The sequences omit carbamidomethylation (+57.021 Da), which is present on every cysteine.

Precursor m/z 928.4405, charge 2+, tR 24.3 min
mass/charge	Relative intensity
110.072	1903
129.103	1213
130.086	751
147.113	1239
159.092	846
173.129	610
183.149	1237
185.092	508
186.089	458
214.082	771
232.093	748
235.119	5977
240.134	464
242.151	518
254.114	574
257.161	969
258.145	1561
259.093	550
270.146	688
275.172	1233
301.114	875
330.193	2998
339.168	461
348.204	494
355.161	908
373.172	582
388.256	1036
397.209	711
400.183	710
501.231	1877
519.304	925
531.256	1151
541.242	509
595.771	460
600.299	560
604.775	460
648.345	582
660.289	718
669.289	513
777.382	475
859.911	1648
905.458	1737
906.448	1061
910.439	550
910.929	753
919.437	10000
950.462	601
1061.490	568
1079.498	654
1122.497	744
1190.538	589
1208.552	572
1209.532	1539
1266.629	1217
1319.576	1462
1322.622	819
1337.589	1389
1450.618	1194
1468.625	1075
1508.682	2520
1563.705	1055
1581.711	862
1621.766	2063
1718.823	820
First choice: HPIGELSSEEEEMLQK - 99%
Modified residues: none
Calculated mass: 1854.8669 Da
Cleavages seen: 13 of 15
Protein: Malate dehydrogenase, mitochondrial (MDH1, P17505)
Position in protein: 300-315
Organism: Saccharomyces cerevisiae
Precursor neutral mass: 1854.866 Da
Labelled peaks:
* 110.072 = Imm-H
* 129.103 = y1-H2O
* 130.086 = y1-NH3
* 147.113 = y1
* 235.119 = b2
* 242.151 = internal LQ
* 257.161 = y2-H2O
* 258.145 = y2-NH3
* 259.093 = internal EE
* 275.172 = y2
* 330.193 = b3-H2O
* 348.204 = b3
* 388.256 = y3
* 397.209 = internal PIGE
* 519.304 = y4
* 531.256 = b10-H2O++
* 595.771 = b11-H2O++
* 604.775 = b11++
* 648.345 = y5
* 660.289 = b12-H2O++
* 669.289 = b12++
* 777.382 = y6
* 859.911 = y15++
* 919.437 = prec-H2O++
* 950.462 = b9
* 1061.490 = b10-H2O
* 1079.498 = b10
* 1122.497 = y9
* 1190.538 = b11-H2O
* 1208.552 = b11
* 1209.532 = y10
* 1319.576 = b12-H2O
* 1322.622 = y11
* 1337.589 = b12
* 1450.618 = b13-H2O
* 1468.625 = b13
* 1508.682 = y13
* 1563.705 = b14-H2O
* 1581.711 = b14
* 1621.766 = y14
* 1718.823 = y15

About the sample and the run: The sample material stems from Saccharomyces cerevisiae. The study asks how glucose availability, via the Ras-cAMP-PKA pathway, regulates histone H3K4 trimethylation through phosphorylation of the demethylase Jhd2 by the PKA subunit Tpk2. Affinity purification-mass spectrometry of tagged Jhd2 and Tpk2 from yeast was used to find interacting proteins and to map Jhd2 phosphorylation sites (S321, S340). Sample details: material: affinity-purified protein complexes from cell lysate; medium: YPD rich medium; time: grown to OD600 1.0; extract: anti-FLAG or IgG bead affinity purification, on-bead trypsin digest. The proteins were cleaved with trypsin. Fragmentation by HCD; spectra measured on Q Exactive HF.